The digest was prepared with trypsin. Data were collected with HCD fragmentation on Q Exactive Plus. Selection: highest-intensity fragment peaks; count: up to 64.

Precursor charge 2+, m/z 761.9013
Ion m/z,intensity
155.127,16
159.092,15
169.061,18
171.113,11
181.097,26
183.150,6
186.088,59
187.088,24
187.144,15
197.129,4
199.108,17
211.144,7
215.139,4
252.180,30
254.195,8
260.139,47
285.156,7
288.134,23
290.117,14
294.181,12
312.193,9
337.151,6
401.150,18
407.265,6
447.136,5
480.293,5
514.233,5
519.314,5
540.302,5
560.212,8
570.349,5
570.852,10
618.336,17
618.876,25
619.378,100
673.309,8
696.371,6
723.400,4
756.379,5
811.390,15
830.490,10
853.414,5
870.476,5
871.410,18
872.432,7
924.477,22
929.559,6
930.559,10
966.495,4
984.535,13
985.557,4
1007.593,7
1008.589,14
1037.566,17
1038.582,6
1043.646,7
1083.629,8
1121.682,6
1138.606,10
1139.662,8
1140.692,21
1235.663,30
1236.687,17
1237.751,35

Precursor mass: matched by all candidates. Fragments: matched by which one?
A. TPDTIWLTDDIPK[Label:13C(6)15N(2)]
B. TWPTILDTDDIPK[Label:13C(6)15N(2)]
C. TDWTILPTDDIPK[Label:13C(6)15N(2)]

B, peptide TWPTILDTDDIPK[Label:13C(6)15N(2)].

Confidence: confident, 99%
Fragment annotation:
m/z 260.139: a2
m/z 1235.663: y11
m/z 252.180: y2
m/z 288.134: b2
m/z 924.477: y8
m/z 1037.566: y9
m/z 618.336: y11++
m/z 155.127: y1
m/z 811.390: y7
m/z 159.092: immonium W
m/z 294.181: int PTI-H2O
m/z 1138.606: y10
m/z 312.193: int PTI
m/z 696.371: y6
m/z 540.302: int PTILD
m/z 480.293: y4
m/z 447.136: int DTDD